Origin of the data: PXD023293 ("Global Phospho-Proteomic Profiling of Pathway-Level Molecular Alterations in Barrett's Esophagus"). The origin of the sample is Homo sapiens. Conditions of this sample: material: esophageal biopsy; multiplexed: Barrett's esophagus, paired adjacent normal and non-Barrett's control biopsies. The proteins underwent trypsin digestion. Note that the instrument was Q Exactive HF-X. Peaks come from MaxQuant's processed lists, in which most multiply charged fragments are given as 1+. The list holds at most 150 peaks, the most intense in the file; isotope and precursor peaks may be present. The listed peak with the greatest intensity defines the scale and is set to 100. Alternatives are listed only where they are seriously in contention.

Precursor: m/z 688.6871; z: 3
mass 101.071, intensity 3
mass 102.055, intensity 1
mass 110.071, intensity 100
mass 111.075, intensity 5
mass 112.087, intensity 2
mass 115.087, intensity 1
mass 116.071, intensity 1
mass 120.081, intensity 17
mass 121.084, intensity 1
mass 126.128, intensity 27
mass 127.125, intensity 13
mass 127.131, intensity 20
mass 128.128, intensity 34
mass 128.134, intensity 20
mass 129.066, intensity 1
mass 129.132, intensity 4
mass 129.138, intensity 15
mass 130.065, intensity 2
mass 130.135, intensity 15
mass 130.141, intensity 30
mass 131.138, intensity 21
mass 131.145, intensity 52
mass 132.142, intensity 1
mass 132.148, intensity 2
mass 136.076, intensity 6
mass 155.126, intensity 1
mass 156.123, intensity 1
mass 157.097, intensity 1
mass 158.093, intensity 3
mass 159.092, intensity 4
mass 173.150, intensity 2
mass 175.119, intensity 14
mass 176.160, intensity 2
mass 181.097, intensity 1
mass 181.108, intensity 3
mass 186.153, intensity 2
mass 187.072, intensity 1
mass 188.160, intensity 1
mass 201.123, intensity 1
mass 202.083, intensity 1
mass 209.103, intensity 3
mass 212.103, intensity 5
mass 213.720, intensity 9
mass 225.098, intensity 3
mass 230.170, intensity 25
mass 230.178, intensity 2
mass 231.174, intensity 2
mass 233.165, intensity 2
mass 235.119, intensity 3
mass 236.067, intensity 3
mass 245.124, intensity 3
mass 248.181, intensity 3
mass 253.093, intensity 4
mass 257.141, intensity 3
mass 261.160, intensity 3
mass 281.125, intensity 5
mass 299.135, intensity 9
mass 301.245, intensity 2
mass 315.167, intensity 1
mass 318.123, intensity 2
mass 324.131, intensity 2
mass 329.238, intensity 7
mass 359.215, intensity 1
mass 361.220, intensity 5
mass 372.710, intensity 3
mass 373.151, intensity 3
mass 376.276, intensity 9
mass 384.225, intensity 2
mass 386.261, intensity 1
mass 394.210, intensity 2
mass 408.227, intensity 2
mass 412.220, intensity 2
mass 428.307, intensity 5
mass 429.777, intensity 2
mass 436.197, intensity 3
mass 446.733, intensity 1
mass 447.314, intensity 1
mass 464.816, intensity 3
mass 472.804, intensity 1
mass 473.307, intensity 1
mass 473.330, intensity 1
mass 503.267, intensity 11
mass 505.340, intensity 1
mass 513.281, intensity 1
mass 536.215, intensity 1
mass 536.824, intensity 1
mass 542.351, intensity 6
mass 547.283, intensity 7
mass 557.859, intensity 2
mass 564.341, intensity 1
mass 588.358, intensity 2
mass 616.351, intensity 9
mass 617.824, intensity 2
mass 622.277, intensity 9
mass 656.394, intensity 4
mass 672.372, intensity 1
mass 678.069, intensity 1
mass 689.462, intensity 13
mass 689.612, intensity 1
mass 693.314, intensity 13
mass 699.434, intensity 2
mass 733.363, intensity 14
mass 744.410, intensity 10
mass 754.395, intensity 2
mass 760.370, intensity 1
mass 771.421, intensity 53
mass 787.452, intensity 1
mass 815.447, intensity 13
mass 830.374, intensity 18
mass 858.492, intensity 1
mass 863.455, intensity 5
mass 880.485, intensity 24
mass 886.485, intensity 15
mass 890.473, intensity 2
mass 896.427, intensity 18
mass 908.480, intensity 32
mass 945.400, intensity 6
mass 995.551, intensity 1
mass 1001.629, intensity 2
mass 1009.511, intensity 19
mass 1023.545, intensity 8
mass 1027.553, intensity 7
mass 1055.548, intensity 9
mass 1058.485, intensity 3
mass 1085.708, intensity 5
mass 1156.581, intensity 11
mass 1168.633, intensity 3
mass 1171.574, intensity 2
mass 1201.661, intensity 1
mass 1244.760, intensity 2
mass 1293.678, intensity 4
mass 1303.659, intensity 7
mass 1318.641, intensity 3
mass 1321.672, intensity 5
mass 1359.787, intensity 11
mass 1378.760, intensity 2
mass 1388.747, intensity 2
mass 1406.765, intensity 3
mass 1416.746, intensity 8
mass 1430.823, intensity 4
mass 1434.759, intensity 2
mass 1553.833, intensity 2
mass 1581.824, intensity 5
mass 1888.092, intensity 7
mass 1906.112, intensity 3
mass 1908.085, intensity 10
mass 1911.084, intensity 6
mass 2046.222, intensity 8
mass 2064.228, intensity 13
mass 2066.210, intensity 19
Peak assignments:
175.119 y1
361.220 y3
547.283 y5
733.363 y6
896.427 y7
1009.511 y8
1156.581 y9
329.238 b1
428.307 b2
542.351 b3
656.394 b4
771.421 b5
908.480 b6
1055.548 b7
1168.633 b8
158.093 y1-NH3
245.124 y2-NH3
754.395 b5-NH3
890.473 b6-H2O
301.245 a1
880.485 a6
1027.553 a7
187.072 int(GE)
225.098 int(DH-CO)
233.165 int(FL-CO)
253.093 int(DH)
261.160 int(FL)
373.151 int(WGE)
536.215 int(YWGE)
102.055 immonium E
110.071 immonium H
112.087 immonium R-NH3
120.081 immonium F
136.076 immonium Y
159.092 immonium W
230.170 whole tag
126.128 reporter ion
127.125 reporter ion
127.131 reporter ion
128.128 reporter ion
128.134 reporter ion
129.132 reporter ion
129.138 reporter ion
130.135 reporter ion
130.141 reporter ion
131.138 reporter ion
131.145 reporter ion
111.075 immonium H 13C
121.084 immonium F 13C
132.142 reporter ion 13C
132.148 reporter ion 13C
231.174 whole tag 13C
Assignment: (tmt)-VVNNDHFLYWGEVSR (confidence 99%)
Chemical formula: C92[13C]4H139N24[15N]O26; Mass error: -1.6 ppm; Cleavages seen: 12 of 14; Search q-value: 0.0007; Order taken from the database: G11-E12, V13-S14